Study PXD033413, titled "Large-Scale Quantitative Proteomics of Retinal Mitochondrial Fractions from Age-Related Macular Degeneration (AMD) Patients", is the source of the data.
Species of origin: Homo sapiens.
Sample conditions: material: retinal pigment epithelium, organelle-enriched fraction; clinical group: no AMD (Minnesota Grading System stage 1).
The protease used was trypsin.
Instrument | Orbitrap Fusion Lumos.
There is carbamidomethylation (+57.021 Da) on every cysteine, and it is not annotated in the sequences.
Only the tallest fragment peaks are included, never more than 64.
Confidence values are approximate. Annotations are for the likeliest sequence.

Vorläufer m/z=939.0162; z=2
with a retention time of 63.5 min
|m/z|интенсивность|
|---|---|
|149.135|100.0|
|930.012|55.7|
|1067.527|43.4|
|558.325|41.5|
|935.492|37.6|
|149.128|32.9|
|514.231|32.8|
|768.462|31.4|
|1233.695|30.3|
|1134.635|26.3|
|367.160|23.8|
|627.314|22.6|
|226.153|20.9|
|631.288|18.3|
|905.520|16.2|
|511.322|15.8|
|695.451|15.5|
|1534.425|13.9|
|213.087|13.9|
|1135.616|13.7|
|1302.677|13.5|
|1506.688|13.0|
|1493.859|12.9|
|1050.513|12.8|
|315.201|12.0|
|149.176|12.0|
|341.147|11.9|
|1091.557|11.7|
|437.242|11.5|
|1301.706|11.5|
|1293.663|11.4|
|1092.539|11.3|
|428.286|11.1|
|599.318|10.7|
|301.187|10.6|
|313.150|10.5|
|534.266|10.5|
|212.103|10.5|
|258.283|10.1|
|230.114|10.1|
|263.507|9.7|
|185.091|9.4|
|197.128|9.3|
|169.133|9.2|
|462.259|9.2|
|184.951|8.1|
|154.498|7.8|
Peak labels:
313.15 → b3
367.16 → b4-NH3
514.23 → b5-NH3
558.33 → y5
627.31 → b6-NH3
768.46 → y7
905.52 → y8
930.01 → precursor-H2O^2
1091.56 → b10-H2O
1092.54 → b10-NH3
1134.64 → y10
1233.70 → y11
1301.71 → b12-H2O
1302.68 → b12-NH3
1493.86 → y13
Candidates, best first:
1) QPSAFIVTQHPLPNTVK (confidence 90%)
Modified residues: none
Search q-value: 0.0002
Protein match: Receptor-type tyrosine-protein phosphatase mu (PTPRM, P28827)
Position in protein: 1253-1269
Order not shown by the fragments: Q1-S3, F5-I6, T8-Q9, P11-L12, P13-K17